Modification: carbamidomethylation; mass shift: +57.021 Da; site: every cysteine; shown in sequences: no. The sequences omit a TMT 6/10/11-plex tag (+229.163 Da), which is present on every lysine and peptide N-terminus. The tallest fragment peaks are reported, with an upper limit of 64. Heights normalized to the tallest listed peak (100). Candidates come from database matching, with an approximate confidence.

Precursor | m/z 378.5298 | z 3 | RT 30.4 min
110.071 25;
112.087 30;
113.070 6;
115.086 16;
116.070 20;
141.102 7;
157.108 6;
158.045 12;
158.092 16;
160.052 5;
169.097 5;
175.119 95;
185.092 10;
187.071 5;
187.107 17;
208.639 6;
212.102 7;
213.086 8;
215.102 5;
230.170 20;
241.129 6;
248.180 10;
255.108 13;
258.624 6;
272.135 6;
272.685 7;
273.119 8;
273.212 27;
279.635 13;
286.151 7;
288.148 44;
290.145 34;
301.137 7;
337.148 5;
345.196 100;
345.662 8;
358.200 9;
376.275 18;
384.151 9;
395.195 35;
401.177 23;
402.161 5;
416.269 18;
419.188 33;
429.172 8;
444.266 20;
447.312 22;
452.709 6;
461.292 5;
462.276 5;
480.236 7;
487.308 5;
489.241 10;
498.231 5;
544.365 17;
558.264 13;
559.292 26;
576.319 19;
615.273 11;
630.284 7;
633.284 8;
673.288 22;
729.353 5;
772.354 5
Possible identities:
#1 DVDREDR | very high, 99%
Mods: only the fixed ones
Calculated monoisotopic mass: 1132.5676 Da
Mass error: +0.0 ppm
Explained intensity: 63%
Organism: Homo sapiens
Neutral mass: 1132.568 Da
Order taken from the database: none
Labelled peaks: y1 at 175.119; y2 at 290.145; y3 at 419.188; y4(2+) at 288.148; y5(2+) at 345.662; y6(2+) at 395.195; b1 at 345.196; b2 at 444.266; b3 at 559.292; b4(2+) at 358.200; b6(2+) at 480.236; y1-H2O at 157.108; y1-NH3 at 158.092; y2-H2O at 272.135; y2-NH3 at 273.119; y3-H2O at 401.177; y3-NH3 at 402.161; y4-NH3 at 558.264; y4-NH3(2+) at 279.635; y5-NH3 at 673.288; y5-NH3(2+) at 337.148; y6-NH3 at 772.354; a2 at 416.269; internal VD-CO at 187.107; internal VD at 215.102; internal RE at 286.151; immonium R-NH3 at 112.087; whole tag at 230.170

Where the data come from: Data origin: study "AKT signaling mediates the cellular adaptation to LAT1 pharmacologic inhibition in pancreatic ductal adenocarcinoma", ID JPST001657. The specimen is from Homo sapiens. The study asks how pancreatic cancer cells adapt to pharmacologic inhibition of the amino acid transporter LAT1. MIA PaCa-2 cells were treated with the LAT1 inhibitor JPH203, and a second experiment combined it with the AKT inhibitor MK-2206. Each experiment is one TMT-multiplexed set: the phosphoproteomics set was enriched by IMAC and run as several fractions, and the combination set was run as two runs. Sample conditions: strain: MIA PaCa-2; material: cells. The protein sample was treated with trypsin for digestion. Measured on Q Exactive.